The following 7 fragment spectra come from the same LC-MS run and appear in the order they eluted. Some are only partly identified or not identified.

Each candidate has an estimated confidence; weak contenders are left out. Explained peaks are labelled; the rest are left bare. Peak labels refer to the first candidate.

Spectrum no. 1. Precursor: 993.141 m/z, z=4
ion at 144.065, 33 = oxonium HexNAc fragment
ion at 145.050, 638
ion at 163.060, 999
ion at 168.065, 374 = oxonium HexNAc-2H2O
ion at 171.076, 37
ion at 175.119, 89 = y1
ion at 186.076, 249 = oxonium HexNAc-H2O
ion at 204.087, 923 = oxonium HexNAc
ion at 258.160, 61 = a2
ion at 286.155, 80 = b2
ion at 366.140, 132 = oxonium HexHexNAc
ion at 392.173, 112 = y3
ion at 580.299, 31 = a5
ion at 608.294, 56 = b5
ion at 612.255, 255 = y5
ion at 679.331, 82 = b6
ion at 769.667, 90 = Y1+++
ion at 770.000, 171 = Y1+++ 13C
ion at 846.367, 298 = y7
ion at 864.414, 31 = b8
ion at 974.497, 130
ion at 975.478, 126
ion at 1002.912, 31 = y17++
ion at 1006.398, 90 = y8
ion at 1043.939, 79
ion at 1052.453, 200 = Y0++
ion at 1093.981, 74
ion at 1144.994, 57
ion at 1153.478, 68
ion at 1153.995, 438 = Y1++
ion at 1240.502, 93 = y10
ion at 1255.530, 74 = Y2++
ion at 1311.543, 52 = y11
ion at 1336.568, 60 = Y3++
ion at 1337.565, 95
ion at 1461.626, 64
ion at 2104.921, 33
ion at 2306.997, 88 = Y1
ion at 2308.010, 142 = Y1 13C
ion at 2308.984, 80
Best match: VWQGHAN[Glycan:HexNAc2Hex9]ASFC[Carbamidomethyl]PHGYGC[Carbamidomethyl]R at M+1 (prob. 90%)
Theoretical neutral mass: 3967.5293 Da
Taxon: Homo sapiens
Residues the ladder does not order: Q3-H5, S9-F10, P12-H13, G14-Y15, G16-C17

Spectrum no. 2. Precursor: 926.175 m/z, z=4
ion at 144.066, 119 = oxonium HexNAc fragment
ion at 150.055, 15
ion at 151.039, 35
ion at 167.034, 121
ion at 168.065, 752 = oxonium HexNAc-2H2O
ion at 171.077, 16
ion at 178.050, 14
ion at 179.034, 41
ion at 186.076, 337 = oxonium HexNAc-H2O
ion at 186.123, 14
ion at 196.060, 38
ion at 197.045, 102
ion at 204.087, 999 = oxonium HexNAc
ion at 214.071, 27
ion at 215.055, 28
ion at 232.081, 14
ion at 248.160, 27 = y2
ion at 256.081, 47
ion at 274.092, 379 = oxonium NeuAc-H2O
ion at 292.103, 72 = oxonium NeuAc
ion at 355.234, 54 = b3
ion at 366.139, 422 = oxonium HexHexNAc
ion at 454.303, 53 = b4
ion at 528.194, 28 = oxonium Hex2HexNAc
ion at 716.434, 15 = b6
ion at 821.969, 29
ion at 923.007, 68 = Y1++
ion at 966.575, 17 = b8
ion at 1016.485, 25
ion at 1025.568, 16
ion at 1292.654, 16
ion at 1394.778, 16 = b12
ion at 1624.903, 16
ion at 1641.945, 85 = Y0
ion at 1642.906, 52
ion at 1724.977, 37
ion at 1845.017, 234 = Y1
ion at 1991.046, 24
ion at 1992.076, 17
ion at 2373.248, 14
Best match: LLQVVYLHSNN[Glycan:HexNAc4Hex5Fuc1NeuAc1]ITK (prob. 90%)
Theoretical neutral mass: 3700.6599 Da
Taxon: Homo sapiens
Residues the ladder does not order: L1-Q3, V5-Y6, L7-H8, S9-I12, T13-K14

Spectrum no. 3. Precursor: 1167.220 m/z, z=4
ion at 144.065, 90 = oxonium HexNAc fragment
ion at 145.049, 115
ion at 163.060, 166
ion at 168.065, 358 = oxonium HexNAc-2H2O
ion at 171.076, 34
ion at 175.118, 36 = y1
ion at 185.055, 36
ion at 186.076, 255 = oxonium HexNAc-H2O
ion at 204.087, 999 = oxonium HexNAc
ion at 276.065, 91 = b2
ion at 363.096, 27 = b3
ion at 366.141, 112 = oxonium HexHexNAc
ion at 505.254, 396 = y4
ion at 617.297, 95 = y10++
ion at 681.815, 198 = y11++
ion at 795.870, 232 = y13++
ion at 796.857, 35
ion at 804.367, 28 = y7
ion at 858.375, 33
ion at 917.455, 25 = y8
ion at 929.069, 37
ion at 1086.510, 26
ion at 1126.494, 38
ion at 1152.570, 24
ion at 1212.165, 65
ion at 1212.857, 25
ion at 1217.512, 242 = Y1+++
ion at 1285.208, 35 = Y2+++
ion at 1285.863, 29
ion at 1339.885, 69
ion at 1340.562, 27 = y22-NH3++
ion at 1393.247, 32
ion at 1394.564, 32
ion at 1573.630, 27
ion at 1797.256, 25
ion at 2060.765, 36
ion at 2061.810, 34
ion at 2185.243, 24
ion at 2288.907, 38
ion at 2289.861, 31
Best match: C[Carbamidomethyl]DSGFALDSEERN[Glycan:HexNAc2Hex5]C[Carbamidomethyl]TDIDEC[Carbamidomethyl]RISPDLC[Carbamidomethyl]GR at M+2 (prob. 90%)
Theoretical neutral mass: 4662.8460 Da
Taxon: Homo sapiens
Residues the ladder does not order: C1-D2, G4-D16, I17-D18, C20-R21, S23-D25, L26-G28

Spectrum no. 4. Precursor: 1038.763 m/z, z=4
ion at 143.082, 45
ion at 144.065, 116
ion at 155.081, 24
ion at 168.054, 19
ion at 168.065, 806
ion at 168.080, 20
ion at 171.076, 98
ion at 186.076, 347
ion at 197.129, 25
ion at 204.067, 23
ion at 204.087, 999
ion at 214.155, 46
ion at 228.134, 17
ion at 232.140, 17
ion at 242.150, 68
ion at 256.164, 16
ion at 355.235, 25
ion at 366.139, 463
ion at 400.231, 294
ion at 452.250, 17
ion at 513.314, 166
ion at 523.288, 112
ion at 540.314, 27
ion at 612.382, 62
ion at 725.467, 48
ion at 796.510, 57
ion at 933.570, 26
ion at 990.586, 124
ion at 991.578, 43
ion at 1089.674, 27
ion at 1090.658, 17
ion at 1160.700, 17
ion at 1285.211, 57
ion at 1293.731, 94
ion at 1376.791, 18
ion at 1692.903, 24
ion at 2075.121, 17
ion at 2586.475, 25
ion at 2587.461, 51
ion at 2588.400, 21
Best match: unknown

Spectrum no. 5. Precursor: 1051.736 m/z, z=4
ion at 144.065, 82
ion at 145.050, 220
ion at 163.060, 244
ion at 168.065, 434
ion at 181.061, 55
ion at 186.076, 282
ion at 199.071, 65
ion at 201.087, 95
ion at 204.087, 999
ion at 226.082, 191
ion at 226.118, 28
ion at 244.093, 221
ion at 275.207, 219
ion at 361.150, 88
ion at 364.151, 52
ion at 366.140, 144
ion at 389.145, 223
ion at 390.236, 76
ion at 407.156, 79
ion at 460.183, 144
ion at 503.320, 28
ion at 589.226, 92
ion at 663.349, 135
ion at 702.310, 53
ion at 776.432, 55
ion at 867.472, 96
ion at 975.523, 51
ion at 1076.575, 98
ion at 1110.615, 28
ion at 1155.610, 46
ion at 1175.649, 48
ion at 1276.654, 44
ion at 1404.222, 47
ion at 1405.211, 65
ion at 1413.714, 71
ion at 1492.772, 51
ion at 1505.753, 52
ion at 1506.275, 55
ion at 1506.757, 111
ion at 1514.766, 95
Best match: unidentified

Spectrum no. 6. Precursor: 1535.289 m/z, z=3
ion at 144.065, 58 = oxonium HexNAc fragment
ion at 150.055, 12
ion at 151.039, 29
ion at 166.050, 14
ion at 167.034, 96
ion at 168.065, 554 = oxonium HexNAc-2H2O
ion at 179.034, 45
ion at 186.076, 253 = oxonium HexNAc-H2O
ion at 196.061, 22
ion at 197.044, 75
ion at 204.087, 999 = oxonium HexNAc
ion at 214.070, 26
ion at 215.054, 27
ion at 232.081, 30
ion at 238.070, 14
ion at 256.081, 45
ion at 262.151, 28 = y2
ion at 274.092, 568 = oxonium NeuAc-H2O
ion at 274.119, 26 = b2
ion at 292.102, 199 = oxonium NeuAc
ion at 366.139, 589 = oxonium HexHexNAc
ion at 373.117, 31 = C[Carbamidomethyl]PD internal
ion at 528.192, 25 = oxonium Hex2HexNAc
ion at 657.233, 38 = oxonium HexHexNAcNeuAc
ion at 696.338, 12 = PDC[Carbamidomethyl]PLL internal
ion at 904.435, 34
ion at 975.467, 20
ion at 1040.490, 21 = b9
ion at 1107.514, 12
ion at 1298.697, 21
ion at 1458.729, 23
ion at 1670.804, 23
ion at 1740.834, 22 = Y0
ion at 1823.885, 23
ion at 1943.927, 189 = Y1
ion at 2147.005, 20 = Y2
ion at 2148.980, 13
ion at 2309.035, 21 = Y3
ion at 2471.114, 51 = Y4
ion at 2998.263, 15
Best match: LC[Carbamidomethyl]PDC[Carbamidomethyl]PLLAPLN[Glycan:HexNAc5Hex6NeuAc3]DSR at M+2 (prob. 90%)
Theoretical neutral mass: 4600.8335 Da
Taxon: Bos taurus
Residues the ladder does not order: L1-C2, P3-A9, P10-D13, S14-R15

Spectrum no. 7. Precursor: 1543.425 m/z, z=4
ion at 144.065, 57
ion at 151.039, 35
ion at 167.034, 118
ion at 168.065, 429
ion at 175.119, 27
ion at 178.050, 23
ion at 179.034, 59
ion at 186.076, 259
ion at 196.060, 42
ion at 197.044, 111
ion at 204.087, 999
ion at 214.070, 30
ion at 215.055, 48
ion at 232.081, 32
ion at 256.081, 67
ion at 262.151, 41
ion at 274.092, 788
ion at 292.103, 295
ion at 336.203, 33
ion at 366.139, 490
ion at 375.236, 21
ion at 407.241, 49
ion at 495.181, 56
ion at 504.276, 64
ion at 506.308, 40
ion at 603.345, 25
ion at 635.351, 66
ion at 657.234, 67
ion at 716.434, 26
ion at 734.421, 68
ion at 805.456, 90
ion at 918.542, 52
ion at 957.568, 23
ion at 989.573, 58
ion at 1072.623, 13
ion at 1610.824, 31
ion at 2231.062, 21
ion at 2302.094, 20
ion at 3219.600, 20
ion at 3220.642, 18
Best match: unassigned

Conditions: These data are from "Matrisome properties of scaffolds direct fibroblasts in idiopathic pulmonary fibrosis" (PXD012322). Sample: Homo sapiens. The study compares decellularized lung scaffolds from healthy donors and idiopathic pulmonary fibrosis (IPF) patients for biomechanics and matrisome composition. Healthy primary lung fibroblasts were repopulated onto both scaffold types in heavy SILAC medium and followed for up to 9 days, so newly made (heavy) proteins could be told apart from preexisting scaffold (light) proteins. Experimental condition: clinical group: healthy. Proteolytic enzyme: trypsin. Precursors were fragmented using HCD; instrument: Q Exactive.